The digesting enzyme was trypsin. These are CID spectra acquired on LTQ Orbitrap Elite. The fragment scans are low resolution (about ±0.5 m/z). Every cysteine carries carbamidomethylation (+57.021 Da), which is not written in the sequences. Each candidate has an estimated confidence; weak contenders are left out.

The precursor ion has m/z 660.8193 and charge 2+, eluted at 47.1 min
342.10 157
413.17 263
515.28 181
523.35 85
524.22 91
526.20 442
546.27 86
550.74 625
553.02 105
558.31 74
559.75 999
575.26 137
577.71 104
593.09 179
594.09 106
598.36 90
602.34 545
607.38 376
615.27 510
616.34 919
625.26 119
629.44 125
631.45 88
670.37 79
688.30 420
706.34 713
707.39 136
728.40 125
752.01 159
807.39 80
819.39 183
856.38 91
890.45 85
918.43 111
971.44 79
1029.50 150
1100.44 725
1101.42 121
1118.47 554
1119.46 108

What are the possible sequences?
EGYDKLPDEALA - 0.99

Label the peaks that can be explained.
- b9 2+, 524.22
- b10 2+, 559.75
- b5-H2O, 575.26
- y6, 615.27
- b11 2+, 616.34
- b6-H2O, 688.30
- b6, 706.34
- b6 isotope, 707.39
- y7, 728.40
- y8, 856.38
- a8, 890.45
- b8, 918.43
- y9, 971.44
- b9-H2O, 1029.50
- b10-H2O, 1100.44
- b10, 1118.47
- b10 isotope, 1119.46

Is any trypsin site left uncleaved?
The enzyme failed to cut after K5, giving a count of 1.